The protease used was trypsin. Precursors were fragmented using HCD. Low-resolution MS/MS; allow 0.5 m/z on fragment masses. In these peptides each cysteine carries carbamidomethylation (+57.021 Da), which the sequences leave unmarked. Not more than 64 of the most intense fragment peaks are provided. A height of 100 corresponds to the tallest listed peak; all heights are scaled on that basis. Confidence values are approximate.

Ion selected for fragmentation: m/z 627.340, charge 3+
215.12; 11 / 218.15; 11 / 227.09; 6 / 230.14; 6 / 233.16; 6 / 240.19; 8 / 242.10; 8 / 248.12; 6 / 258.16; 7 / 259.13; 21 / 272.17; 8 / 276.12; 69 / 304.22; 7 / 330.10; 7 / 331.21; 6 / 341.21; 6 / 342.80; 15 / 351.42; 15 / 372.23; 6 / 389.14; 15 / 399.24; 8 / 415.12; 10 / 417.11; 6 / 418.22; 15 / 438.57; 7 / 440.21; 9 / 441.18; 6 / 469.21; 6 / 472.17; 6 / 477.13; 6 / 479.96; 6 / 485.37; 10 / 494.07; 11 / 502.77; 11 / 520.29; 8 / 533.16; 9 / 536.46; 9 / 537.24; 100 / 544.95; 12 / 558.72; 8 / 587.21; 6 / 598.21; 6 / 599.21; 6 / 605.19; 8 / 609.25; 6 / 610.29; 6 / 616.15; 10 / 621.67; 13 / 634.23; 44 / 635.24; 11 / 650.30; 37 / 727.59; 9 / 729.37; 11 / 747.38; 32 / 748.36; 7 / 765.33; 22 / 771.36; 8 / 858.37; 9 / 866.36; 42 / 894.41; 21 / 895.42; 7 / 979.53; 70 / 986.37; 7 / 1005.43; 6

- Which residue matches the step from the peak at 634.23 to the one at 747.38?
  Gap of 113.15 observed, consistent with residue mass 113.08 for leucine or isoleucine (L/I).

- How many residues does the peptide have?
  Peptide length = 16 residues.

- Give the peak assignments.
  y2 at 218.15, y4 at 418.22, y5 at 533.16, y6 at 634.23, y7 at 747.38, y8 at 894.41, b2 at 230.14, b6 at 729.37, b7 at 858.37, b8 at 986.37, b8++ at 494.07, y9-H2O++ at 502.77, b3-NH3 at 341.21, b4-H2O at 469.21, b5-H2O at 598.21, b5-NH3 at 599.21, prec-H2O+++ at 621.67, y6 isotope at 635.24, y7 isotope at 748.36, y8 isotope at 895.42

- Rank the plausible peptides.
  #1 KTKEEIEQFLTDSLAK (99%)

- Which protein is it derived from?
  Thioredoxin-like protein YtpP (ytpP, O34357), residues 91 to 106.

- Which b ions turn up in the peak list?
  b2, b6, b7 and b8.